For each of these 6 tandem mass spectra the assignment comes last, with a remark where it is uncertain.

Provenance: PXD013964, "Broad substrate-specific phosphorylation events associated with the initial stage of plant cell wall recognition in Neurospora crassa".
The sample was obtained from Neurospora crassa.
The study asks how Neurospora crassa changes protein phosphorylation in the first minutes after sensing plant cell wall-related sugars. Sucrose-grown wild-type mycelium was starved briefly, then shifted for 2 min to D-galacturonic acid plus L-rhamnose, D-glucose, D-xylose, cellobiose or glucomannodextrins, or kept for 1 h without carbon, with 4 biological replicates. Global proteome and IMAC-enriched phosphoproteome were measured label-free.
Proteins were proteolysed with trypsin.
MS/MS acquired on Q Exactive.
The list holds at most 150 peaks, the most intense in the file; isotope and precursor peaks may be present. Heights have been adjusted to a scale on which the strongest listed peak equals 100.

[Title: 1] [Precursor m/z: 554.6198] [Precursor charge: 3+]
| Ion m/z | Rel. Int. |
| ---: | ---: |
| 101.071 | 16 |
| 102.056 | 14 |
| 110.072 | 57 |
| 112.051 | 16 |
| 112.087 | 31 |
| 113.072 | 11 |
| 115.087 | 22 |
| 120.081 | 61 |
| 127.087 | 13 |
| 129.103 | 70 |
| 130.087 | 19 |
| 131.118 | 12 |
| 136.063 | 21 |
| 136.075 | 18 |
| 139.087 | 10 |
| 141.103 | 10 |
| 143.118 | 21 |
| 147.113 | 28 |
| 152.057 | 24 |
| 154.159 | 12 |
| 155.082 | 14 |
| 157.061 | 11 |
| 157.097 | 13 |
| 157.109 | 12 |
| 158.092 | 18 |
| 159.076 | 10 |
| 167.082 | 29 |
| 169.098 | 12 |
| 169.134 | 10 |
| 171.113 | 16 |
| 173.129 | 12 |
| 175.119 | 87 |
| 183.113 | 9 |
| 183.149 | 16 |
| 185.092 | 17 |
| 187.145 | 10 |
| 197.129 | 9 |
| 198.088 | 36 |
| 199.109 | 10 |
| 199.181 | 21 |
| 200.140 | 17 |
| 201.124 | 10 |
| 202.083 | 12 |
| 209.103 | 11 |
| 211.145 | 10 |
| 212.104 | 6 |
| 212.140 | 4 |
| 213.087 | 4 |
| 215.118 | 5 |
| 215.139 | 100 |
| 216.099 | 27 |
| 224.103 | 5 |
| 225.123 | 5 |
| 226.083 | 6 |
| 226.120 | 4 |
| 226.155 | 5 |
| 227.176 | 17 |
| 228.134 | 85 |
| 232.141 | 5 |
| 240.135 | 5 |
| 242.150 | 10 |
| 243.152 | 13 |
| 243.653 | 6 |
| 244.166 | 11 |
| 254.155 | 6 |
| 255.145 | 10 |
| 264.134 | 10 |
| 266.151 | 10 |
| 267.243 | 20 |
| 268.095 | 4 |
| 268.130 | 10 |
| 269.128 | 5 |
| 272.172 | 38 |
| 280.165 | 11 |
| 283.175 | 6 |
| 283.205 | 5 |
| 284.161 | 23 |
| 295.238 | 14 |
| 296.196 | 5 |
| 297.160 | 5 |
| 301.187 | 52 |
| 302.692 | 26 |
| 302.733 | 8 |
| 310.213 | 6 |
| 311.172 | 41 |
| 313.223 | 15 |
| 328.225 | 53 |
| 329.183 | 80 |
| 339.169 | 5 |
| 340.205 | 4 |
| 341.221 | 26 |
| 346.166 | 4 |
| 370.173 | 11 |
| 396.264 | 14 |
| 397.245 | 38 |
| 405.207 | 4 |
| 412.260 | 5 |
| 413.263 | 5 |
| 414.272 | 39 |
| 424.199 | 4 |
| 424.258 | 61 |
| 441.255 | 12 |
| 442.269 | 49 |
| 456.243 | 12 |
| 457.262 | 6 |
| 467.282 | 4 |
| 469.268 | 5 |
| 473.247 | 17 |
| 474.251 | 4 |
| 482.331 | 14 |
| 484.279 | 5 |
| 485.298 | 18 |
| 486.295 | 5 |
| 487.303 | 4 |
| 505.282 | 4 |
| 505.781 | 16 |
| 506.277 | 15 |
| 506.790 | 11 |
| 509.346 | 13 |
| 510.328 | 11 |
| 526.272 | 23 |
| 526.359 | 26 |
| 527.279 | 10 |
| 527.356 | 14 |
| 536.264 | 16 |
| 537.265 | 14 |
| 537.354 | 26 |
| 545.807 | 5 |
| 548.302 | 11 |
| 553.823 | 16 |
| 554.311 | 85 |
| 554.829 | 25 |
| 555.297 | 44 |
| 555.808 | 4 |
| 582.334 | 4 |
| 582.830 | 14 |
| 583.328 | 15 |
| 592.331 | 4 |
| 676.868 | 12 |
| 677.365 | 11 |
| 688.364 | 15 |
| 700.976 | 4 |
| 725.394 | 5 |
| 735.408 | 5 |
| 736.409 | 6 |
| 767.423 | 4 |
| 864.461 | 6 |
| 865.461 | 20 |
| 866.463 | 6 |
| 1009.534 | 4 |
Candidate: not identified

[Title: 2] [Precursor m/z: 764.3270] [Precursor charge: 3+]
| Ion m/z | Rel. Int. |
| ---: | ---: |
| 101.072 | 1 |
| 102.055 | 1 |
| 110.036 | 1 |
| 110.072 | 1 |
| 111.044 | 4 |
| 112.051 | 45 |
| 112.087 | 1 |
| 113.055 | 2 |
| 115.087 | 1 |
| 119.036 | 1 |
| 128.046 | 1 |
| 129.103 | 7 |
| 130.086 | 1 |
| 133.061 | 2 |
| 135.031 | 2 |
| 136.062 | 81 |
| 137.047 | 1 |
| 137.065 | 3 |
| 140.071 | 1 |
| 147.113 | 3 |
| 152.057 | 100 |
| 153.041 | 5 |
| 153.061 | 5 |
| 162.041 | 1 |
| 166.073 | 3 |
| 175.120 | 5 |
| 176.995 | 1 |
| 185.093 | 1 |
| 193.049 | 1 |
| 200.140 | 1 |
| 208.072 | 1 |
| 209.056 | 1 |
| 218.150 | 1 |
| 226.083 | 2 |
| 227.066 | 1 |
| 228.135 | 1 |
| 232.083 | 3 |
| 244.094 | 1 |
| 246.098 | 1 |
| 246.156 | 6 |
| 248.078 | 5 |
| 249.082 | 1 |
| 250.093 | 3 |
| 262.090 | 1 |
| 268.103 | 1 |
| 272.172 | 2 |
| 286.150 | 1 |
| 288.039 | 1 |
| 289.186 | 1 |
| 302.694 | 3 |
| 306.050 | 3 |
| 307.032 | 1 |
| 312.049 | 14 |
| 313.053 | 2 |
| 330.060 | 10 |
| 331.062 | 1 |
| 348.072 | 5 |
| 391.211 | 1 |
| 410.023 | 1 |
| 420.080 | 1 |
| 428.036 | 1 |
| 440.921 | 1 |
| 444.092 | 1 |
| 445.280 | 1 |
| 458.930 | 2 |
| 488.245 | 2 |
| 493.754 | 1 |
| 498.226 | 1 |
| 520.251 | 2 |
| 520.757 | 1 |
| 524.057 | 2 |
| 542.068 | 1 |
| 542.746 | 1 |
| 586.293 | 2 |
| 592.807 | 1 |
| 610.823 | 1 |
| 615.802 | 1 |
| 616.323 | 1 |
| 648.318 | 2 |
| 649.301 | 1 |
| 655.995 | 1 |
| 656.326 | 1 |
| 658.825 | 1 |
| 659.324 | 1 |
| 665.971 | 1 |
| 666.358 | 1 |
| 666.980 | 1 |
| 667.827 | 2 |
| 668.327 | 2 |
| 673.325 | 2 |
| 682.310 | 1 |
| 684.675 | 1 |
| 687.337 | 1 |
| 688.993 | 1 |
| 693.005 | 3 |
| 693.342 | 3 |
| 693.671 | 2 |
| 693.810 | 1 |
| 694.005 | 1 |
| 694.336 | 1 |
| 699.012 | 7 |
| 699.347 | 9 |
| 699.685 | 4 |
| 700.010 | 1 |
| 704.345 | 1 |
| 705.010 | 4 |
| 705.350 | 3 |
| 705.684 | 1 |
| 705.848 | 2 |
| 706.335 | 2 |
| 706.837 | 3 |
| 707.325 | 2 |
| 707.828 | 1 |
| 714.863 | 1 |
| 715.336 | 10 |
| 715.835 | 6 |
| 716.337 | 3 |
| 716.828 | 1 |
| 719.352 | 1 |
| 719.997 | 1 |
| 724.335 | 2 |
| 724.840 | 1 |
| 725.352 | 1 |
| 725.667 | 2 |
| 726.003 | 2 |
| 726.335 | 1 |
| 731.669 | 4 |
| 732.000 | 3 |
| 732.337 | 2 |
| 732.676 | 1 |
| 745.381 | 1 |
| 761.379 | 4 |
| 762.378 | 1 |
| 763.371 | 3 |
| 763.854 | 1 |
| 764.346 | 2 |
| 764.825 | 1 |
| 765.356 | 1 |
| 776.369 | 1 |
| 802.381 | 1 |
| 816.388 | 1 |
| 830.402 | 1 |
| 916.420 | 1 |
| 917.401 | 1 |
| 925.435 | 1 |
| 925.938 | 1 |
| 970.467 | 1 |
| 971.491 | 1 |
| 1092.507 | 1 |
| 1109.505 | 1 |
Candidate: ET(ph)PSRSPSVADRS(ph)PSTTEAR (confidence 0.25); alternatively ETPSRS(ph)PSVADRS(ph)PSTTEAR (confidence 0.15); alternatively ETPS(ph)RSPSVADRS(ph)PSTTEAR (confidence 0.05); alternatively something unlisted (confidence 0.55)
The peaks do not settle the modification site.
Peak assignments for the first candidate: a(1) 102.055, imm(R-NH3) 112.087, y(1) 175.120, y(2) 246.156, y(9)-H3PO4(2+) 493.754, y(9)(2+) 542.746, b(12)(2+) 682.310, b(13)-H3PO4(2+) 716.828, parent-H3PO4(3+) 731.669, parent-H3PO4(3+) 13C 732.000, parent-H3PO4(3+) 13C2 732.337, parent-H3PO4(3+) 13C3 732.676, y(7) 761.379, y(7) 13C 762.378, y(8)-H3PO4 830.402, b(11)-H3PO4 1109.505

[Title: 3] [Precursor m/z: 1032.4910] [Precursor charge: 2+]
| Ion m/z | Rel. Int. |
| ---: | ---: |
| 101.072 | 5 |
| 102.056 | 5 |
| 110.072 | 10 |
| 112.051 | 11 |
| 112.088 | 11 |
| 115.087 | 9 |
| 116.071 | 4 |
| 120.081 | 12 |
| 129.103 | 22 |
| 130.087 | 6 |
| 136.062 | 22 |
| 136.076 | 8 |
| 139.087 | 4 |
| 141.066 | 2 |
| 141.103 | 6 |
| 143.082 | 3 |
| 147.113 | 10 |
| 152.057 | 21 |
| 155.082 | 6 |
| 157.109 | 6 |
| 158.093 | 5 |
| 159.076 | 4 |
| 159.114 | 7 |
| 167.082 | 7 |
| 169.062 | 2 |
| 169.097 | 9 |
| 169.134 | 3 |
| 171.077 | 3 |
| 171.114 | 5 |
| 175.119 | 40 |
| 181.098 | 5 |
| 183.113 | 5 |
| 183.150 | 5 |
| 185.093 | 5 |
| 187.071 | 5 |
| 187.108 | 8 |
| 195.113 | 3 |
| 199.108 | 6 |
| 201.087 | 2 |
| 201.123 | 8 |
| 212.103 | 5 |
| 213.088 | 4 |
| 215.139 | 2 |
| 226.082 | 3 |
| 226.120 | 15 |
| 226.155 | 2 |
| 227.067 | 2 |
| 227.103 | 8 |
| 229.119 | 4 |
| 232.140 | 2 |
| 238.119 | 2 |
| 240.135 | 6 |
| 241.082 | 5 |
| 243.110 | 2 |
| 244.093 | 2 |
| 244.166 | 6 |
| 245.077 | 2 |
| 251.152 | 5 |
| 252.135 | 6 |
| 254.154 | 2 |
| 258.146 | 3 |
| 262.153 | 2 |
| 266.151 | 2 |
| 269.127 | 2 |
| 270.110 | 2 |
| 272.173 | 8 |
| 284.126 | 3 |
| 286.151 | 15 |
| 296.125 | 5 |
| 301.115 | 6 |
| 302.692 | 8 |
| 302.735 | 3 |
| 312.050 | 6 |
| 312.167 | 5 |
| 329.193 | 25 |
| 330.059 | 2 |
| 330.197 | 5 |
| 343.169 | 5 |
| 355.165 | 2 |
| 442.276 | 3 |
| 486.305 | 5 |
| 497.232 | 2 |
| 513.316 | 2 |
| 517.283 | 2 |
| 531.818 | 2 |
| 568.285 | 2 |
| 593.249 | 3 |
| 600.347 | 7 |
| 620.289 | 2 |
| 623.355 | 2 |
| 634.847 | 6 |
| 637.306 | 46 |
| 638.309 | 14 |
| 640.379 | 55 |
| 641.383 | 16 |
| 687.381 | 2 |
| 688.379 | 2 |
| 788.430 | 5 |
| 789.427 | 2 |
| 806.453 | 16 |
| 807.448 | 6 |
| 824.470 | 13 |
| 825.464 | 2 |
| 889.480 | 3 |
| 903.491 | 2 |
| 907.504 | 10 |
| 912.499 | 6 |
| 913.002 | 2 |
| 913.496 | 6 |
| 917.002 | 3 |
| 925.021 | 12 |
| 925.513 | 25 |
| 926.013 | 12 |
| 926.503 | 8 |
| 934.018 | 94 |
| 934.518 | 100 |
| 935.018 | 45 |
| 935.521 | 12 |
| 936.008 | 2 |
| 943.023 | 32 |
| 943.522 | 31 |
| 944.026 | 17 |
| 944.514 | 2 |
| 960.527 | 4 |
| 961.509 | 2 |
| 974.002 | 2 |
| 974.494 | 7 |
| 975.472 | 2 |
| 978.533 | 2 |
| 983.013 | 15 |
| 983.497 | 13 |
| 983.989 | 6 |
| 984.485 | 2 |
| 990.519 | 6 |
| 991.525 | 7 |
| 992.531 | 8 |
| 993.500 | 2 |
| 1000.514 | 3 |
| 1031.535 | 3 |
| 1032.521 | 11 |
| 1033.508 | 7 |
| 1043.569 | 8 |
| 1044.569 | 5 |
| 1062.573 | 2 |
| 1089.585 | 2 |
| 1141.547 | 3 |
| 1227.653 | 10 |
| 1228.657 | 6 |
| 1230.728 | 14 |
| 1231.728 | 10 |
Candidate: no reliable match

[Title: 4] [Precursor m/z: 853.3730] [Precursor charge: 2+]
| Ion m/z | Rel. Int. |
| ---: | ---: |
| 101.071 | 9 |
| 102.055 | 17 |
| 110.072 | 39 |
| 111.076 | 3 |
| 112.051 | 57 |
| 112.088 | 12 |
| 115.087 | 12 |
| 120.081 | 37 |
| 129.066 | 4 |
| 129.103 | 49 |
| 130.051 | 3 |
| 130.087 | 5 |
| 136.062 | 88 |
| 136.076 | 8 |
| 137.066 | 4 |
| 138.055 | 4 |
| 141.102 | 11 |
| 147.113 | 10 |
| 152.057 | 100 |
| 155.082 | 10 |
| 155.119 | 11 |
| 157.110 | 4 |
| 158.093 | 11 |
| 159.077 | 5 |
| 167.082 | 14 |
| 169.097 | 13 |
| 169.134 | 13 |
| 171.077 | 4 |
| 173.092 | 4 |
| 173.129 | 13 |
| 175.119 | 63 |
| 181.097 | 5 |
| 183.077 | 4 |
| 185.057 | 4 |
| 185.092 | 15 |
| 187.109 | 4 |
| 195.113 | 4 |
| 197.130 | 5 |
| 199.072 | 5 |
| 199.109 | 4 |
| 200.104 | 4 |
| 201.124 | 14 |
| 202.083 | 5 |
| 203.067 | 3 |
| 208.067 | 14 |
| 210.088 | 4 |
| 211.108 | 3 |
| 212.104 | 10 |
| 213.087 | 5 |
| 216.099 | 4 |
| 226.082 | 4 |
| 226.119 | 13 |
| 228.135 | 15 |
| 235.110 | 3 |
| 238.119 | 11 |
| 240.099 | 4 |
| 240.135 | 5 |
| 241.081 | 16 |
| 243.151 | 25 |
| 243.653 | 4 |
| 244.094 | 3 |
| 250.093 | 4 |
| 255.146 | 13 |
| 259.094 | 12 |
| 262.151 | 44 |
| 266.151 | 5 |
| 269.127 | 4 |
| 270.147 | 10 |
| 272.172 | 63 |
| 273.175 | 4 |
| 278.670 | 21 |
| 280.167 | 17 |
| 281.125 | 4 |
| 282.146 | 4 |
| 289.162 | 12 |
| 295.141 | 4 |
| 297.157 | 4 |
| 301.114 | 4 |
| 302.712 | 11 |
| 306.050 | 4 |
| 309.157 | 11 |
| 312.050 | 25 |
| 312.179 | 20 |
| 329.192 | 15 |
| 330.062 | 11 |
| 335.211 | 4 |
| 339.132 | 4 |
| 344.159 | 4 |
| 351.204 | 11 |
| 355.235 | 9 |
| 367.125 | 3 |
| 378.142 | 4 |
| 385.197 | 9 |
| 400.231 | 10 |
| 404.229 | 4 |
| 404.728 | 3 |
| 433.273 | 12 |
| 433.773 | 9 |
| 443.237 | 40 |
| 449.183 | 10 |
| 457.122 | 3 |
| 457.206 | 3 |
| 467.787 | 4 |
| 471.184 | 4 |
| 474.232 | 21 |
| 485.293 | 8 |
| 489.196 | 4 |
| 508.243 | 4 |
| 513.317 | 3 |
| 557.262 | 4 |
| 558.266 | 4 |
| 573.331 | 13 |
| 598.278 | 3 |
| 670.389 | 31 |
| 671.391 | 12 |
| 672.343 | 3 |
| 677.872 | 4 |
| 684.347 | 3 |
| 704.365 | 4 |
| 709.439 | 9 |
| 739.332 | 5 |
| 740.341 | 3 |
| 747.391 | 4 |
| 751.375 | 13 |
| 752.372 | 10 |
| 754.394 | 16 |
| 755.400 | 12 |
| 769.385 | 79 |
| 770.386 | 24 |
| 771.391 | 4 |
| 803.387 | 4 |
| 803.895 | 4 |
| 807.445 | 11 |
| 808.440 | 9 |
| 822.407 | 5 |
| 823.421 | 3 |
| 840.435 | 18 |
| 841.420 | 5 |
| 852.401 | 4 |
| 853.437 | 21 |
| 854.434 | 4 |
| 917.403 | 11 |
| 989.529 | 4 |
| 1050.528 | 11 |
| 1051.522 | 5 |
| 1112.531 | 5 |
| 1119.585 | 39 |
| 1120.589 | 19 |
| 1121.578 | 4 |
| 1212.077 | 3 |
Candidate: DSTGGAPS(ph)IAPPTPDSR (confidence 0.75); alternatively something unlisted (confidence 0.25)
Peak assignments: imm(R-NH3) 112.088, y(1)-H2O 157.110, y(1)-NH3 158.093, y(1) 175.119, b(2)-H2O 185.057, b(2) 203.067, y(2) 262.151, y(4)-NH3 457.206, b(6)-H2O 471.184, y(4) 474.232, b(6) 489.196, y(5)-H2O 557.262, y(7)-H2O 751.375, y(7)-H2O 13C 752.372, y(7) 769.385, y(7) 13C 770.386, y(7) 13C2 771.391, y(8)-H2O 822.407, y(11)-H3PO4 1119.585, y(11)-H3PO4 13C 1120.589

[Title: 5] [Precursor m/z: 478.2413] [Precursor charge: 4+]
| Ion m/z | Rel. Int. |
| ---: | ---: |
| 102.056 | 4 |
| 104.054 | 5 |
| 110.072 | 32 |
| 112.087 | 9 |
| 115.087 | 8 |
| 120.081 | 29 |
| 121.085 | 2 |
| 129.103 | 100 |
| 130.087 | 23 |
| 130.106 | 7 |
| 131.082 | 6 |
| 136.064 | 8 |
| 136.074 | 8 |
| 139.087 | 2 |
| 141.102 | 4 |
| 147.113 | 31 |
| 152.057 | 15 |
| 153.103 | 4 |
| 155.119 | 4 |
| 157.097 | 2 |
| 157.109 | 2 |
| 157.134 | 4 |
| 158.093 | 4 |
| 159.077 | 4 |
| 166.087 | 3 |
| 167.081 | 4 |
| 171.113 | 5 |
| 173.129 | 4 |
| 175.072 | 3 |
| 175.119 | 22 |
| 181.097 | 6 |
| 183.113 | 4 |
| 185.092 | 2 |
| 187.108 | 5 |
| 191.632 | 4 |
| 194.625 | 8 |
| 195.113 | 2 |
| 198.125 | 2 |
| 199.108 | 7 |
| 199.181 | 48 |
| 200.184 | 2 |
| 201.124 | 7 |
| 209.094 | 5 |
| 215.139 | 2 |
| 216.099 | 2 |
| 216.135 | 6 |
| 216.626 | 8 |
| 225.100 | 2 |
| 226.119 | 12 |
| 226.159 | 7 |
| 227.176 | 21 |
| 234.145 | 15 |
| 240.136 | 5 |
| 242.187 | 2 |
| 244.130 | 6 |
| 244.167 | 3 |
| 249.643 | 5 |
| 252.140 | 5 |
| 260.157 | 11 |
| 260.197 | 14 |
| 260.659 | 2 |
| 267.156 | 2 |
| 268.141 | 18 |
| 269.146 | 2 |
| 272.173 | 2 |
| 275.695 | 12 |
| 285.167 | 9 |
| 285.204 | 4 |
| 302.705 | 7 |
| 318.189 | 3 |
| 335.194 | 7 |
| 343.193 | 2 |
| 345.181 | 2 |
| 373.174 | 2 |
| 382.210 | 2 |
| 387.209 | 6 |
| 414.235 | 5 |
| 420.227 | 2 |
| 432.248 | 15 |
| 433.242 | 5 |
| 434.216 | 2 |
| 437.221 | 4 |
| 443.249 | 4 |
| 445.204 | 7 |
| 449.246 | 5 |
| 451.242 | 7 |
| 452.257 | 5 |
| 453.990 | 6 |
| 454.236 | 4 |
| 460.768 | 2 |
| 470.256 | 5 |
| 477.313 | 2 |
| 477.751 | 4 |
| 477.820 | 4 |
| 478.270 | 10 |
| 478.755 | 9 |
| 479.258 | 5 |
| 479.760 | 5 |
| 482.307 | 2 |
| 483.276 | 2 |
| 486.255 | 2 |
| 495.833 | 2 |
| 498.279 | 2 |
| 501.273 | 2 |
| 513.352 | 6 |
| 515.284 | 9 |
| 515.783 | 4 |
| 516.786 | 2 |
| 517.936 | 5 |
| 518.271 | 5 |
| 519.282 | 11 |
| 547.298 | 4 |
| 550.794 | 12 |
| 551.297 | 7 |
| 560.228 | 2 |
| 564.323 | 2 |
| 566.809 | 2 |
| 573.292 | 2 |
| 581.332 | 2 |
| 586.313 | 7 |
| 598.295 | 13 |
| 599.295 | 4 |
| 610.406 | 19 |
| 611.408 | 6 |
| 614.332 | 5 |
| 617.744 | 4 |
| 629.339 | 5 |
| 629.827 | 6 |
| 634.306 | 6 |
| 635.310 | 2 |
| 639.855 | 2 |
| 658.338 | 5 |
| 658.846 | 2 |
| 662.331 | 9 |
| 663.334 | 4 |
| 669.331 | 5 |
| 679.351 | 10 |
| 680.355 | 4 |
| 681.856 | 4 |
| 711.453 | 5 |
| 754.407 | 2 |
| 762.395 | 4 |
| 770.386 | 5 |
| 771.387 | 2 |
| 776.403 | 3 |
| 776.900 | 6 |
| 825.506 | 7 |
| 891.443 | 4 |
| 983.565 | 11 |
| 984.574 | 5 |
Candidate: not identified

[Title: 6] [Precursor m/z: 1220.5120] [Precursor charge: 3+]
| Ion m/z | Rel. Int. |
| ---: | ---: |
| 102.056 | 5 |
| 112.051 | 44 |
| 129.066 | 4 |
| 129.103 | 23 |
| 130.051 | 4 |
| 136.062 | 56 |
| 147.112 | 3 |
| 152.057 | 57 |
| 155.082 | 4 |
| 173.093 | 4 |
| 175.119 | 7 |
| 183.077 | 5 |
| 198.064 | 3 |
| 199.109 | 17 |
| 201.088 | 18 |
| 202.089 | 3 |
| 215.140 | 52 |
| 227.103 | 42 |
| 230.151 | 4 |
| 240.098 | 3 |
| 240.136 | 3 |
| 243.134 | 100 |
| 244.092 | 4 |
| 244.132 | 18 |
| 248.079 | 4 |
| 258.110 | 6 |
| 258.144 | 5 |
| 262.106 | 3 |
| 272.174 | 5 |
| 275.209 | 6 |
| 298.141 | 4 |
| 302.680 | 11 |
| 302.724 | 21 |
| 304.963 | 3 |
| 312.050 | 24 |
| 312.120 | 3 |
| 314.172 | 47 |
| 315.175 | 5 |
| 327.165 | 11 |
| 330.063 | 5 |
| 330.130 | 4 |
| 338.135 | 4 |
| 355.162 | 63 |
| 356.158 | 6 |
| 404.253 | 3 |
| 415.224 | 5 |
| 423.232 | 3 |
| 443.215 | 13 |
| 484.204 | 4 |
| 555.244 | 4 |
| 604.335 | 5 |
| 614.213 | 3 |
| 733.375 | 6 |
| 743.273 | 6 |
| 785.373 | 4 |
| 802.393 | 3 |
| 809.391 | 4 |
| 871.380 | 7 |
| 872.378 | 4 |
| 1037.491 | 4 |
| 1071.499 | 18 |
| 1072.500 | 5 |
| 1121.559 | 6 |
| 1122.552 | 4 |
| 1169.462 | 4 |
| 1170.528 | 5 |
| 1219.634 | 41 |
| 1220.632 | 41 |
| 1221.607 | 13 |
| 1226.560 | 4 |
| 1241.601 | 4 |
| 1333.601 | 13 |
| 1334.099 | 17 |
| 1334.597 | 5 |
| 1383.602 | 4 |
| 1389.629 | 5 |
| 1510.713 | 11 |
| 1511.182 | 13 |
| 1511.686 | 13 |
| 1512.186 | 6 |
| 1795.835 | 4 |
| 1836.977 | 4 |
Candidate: unidentified